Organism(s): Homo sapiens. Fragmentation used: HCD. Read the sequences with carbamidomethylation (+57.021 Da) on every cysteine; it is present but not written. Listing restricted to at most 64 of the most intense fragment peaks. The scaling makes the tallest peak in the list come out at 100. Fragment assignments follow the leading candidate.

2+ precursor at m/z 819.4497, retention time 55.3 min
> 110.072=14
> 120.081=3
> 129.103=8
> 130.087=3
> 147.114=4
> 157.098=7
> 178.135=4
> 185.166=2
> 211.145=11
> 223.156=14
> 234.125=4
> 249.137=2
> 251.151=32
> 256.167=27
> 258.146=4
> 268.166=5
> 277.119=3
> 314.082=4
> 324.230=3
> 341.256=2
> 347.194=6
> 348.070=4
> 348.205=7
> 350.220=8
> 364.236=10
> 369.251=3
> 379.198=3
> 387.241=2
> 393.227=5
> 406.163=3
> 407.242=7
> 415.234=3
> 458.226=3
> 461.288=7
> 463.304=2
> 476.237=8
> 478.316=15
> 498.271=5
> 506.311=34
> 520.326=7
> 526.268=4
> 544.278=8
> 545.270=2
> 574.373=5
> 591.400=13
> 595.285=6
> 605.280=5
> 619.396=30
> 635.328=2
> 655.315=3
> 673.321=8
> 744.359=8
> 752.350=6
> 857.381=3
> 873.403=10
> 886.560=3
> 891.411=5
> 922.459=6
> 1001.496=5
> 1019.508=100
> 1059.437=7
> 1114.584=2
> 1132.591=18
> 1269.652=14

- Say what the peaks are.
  {"147.114": "y1", "347.194": "y3", "476.237": "y4", "605.280": "y5", "752.350": "y6", "922.459": "y8", "1019.508": "y9", "1132.591": "y10", "1269.652": "y11", "635.328": "y11^2", "157.098": "b2", "256.167": "b3", "369.251": "b4", "506.311": "b5", "619.396": "b6", "387.241": "b8^2", "886.560": "b9", "130.087": "y1-NH3", "258.146": "y2-H2O", "458.226": "y4-H2O", "1001.496": "y9-H2O", "1114.584": "y10-H2O", "129.103": "a2", "341.256": "a4", "478.316": "a5", "591.400": "a6", "211.145": "int LP", "223.156": "int IH-CO", "251.151": "int IH", "268.166": "int LPG", "277.119": "int FE", "348.205": "int HLP", "350.220": "int VIH", "364.236": "int IHL", "406.163": "int FEE", "415.234": "int PGLF", "461.288": "int IHLP", "463.304": "int VIHL", "544.278": "int PGLFE", "673.321": "int PGLFEE", "110.072": "imm. H", "120.081": "imm. F"}

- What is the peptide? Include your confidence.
  GVVIHLPGLFEEAEK
Chance of being right: 0.99

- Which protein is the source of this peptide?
  Adenylosuccinate synthetase isozyme 2 (ADSS2, P30520), residues 98 to 112; the same sequence is also encoded elsewhere (other genes: 1).

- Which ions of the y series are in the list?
  y1, y3, y4, y5, y6, y8, y9, y10 and y11.

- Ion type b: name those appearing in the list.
  b2, b3, b4, b5, b6, b8 and b9.